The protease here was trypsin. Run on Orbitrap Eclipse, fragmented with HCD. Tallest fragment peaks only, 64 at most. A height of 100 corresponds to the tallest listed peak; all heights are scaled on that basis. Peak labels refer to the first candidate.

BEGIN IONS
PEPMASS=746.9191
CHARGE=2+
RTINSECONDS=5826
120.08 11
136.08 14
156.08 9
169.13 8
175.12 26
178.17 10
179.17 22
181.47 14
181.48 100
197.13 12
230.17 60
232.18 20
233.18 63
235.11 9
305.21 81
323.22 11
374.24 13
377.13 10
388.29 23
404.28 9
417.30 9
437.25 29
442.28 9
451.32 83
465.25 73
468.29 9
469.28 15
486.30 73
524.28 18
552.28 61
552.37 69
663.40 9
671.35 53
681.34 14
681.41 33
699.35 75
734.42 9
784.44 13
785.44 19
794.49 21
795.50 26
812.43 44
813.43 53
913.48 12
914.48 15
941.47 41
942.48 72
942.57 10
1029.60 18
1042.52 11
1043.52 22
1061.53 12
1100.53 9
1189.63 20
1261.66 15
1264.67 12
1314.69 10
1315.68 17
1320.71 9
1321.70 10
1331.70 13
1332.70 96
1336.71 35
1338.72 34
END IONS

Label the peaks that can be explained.
120.08 -> Imm-F, 305.21 -> intact tag, 437.25 -> a1, 451.32 -> y1, 465.25 -> b1, 524.28 -> a2, 552.28 -> b2, 552.37 -> y2, 663.40 -> y3-H2O, 671.35 -> a3, 681.34 -> b3-H2O, 681.41 -> y3, 699.35 -> b3, 784.44 -> a4, 794.49 -> y4, 812.43 -> b4, 913.48 -> a5, 941.47 -> b5, 1042.52 -> b6

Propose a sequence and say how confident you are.
[+304.2071]-C[+57.0215]SFLETK[+304.2071] (99%)

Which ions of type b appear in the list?
b1, b2, b3, b4, b5 and b6.

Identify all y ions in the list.
y1, y2, y3 and y4.

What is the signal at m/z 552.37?
The signal at m/z 552.37 is annotated y2: the last 2 residues (TK), charge 1+.

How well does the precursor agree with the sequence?
Expected m/z 746.9199; deviation -1.1 ppm.